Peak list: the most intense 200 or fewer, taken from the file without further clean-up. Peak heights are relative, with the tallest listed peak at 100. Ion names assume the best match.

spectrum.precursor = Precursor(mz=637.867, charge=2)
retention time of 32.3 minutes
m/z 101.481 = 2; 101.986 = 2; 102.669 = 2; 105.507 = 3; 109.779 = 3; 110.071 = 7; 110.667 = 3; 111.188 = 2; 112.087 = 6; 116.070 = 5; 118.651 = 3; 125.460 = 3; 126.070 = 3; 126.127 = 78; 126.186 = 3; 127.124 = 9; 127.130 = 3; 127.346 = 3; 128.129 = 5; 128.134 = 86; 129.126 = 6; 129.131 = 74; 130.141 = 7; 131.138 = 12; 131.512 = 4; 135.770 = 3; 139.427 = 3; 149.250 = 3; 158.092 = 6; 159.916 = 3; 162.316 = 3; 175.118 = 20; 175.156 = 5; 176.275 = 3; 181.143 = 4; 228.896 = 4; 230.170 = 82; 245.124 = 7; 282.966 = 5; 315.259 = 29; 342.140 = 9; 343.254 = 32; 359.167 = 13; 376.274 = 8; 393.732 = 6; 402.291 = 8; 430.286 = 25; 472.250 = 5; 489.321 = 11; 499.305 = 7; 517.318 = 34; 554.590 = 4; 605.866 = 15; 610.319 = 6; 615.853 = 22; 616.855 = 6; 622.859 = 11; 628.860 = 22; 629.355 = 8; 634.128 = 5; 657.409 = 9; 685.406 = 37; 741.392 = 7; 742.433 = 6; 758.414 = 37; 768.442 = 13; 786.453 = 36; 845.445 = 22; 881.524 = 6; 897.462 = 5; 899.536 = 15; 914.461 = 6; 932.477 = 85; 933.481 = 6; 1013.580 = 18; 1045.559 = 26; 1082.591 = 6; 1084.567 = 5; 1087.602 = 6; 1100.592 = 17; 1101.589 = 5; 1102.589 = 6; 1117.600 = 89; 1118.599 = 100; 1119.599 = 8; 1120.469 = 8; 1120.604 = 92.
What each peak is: 175.118 is y1, 758.414 is y7, 845.445 is y8, 932.477 is y9, 343.254 is b1, 430.286 is b2, 517.318 is b3, 685.406 is b5, 786.453 is b6, 899.536 is b7, 1013.580 is b8, 158.092 is y1-NH3, 245.124 is y2-NH3, 359.167 is y3-NH3, 472.250 is y4-NH3, 741.392 is y7-NH3, 914.461 is y9-H2O, 499.305 is b3-H2O, 768.442 is b6-H2O, 881.524 is b7-H2O, 1082.591 is b9-H2O, 315.259 is a1, 402.291 is a2, 489.321 is a3, 657.409 is a5, 628.860 is parent-H2O++, 112.087 is immonium R-NH3, 230.170 is intact tag, 126.127 is reporter, 127.124 is reporter, 127.130 is reporter, 128.129 is reporter, 128.134 is reporter, 129.126 is reporter, 129.131 is reporter, 130.141 is reporter, 131.138 is reporter, 933.481 is y9 M+1
Peptide matches:
* (+229.16)-LSSPATLNSR	near certain
Modifications: a TMT 6/10/11-plex tag on the N-terminus
Theoretical neutral mass: 1273.7193 Da
Matched intensity: 61%
Residues the ladder does not order: P4-A5

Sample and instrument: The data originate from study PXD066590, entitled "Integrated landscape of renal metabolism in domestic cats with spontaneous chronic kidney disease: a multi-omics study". The origin of the sample is Felis catus. Experimental condition: material: kidney medulla. The proteins had been digested by trypsin. Instrument of acquisition: Orbitrap Fusion Lumos.